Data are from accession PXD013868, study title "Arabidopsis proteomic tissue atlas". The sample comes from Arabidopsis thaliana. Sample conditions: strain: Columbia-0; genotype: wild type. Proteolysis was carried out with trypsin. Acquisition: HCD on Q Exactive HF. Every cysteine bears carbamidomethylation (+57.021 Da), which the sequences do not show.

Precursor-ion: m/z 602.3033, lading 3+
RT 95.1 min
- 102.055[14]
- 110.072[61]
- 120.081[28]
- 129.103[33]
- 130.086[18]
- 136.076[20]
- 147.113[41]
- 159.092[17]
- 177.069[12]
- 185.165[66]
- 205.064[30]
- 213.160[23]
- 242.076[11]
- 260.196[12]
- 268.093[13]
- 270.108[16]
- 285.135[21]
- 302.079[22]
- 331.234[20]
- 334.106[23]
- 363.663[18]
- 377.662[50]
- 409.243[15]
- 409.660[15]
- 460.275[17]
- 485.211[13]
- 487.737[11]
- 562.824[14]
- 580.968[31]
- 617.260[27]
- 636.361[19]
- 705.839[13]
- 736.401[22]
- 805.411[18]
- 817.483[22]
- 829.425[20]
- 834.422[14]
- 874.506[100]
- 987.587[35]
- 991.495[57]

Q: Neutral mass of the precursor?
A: Neutral mass: 1803.888 Da; formula: (m/z − 1.00728) × 3.

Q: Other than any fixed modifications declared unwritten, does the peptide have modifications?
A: Yes, specifically oxidation on M1.

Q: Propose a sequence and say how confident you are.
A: M(+15.99)GEAEFHIGPFIEAIK, very high

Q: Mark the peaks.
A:
mz,ion
147.113,y1+
260.196,y2+
331.234,y3+
460.275,y4+
817.483,y7+
409.243,y7++
874.506,y8+
987.587,y9+
562.824,y10++
636.361,y11++
736.401,y13++
829.425,y15++
205.064,b2+
334.106,b3+
409.660,b7++
129.103,y1-H2O+
130.086,y1-NH3+
270.108,b3-CH4SO+
617.260,b6-CH4SO+
177.069,a2+
580.968,parent-CH4SO+++
285.135,int FH
485.211,int AEFH
102.055,imm(E)
110.072,imm(H)
120.081,imm(F)

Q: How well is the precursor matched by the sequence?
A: Error +0.8 ppm vs. calculated m/z 602.3028.